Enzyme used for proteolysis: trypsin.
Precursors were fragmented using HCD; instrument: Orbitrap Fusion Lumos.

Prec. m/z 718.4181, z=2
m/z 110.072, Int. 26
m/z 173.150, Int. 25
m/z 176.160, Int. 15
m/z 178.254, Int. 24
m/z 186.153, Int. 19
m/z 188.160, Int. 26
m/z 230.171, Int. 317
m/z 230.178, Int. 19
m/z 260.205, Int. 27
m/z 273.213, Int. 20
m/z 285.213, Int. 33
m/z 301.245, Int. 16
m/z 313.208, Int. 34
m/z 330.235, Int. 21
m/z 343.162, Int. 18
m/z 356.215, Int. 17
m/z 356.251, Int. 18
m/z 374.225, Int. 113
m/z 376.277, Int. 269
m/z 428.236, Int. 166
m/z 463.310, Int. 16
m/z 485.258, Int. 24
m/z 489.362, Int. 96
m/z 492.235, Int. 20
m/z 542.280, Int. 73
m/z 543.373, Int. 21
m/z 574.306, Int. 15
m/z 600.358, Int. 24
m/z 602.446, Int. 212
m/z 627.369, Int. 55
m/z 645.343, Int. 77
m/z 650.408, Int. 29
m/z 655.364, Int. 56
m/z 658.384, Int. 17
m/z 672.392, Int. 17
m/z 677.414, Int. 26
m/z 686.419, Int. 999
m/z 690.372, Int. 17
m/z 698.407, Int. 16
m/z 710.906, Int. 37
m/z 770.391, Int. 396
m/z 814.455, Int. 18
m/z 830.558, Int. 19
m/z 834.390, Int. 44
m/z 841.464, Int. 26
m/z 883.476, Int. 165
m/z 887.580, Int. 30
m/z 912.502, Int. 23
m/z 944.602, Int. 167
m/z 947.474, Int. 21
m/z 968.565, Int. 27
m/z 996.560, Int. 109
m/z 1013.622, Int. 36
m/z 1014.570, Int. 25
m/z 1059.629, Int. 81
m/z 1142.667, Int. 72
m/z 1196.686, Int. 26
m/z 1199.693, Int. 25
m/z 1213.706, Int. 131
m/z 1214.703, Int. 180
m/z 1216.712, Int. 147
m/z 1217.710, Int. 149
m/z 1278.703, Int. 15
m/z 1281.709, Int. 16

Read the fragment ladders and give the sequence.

The precursor at m/z 718.4181 with charge 2+ has a neutral mass of 1434.822 Da.

y ions, from the C-terminus, starting at water plus a proton (19.018):
y1 376.277: +357.259 = K(+229.16)
y2 489.362: +113.085 = L/I
y3 602.446: +113.084 = L/I
y5 830.558: +228.112 = a gap consistent with D + L/I, or E + V, or M + P
y6 887.580: +57.022 = G
y7 944.602: +57.022 = G
y8 1059.629: +115.027 = D
From the last y ion to the intact peptide (MH+): 376.20 = M(+15.99) with the terminal +229.16

b ladder, starting at 1.007 for a proton, read from the N-terminus:
b2 492.235: +491.228 = a gap consistent with D + M(+15.99), or M + M, after taking off the terminal +229.16
b ion 834.390: +342.155 = a gap, not read here
b ion 947.474: +113.084 = L/I
Last b -> MH+ - H2O (whole peptide): 470.34 = a gap consistent with K(+229.16) + L/I

Together the steps give [+229.1629]-M[+15.9949]DGG{228.112}LLK[+229.1629], with each open stretch written as its mass. Mass does not tell L from I, so L stands for either.

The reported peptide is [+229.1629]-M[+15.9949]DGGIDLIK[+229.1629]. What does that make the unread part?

ID accounts for the 228.112 gap (calc. 228.111).
The peptide's calculated mass is 1434.816 Da.

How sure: 0.99
Interpreted peaks: 376.277 -> y1, 489.362 -> y2, 602.446 -> y3, 830.558 -> y5, 887.580 -> y6, 944.602 -> y7, 1059.629 -> y8, 492.235 -> b2, 834.390 -> b6, 947.474 -> b7, 428.236 -> b2-CH4SO, 485.258 -> b3-CH4SO, 542.280 -> b4-CH4SO, 655.364 -> b5-CH4SO, 770.391 -> b6-CH4SO, 883.476 -> b7-CH4SO, 996.560 -> b8-CH4SO, 686.419 -> prec-CH4SO++, 230.171 -> intact tag